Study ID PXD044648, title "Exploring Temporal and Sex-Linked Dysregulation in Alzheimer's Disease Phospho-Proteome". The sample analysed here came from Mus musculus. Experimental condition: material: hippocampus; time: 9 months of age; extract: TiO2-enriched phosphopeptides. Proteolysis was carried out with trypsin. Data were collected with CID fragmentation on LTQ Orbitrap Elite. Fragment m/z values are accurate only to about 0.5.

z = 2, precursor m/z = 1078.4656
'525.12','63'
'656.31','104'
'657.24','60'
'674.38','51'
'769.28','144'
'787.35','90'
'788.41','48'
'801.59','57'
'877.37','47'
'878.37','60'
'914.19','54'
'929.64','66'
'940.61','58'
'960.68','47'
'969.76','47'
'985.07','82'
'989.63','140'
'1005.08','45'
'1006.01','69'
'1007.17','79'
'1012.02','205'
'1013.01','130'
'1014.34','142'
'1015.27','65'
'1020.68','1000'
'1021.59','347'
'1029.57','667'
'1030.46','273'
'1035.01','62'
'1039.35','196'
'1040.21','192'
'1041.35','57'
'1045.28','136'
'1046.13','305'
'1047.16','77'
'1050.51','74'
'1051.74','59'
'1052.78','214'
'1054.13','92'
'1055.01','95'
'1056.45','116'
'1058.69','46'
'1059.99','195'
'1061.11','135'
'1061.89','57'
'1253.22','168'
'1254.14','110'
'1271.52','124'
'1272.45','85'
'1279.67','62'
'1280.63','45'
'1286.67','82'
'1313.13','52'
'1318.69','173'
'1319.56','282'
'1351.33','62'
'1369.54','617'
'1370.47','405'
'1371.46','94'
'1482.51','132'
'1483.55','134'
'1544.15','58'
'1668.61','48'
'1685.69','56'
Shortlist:
1) ISEASWLPEEHYSSS(ph)PEK | 60%
2) ISEASWLPEEHYS(ph)SSPEK | 20%
3) ISEASWLPEEHYSS(ph)SPEK | 15%
The fragments leave the site open.
Protein match: DmX-like protein 1 (Dmxl1, Q6PNC0)
Organism: Mus musculus
Measured neutral mass: 2154.917 Da
Annotation (best match): {"656.31": "b6-H2O+", "674.38": "b6+", "769.28": "b7-H2O+", "787.35": "b7+", "788.41": "b7+ iso1", "877.37": "y7+", "878.37": "y14++", "929.64": "y16-H3PO4++", "1014.34": "y8+", "1015.27": "y8+ iso1", "1029.57": "prec-H3PO4++", "1045.28": "y9-H3PO4+", "1271.52": "y11-H3PO4+", "1279.67": "b11+", "1280.63": "b11+ iso1", "1351.33": "y11-H2O+", "1369.54": "y11+", "1370.47": "y11+ iso1", "1482.51": "y12+", "1483.55": "y12+ iso1", "1668.61": "y13+", "1685.69": "b15-H3PO4+"}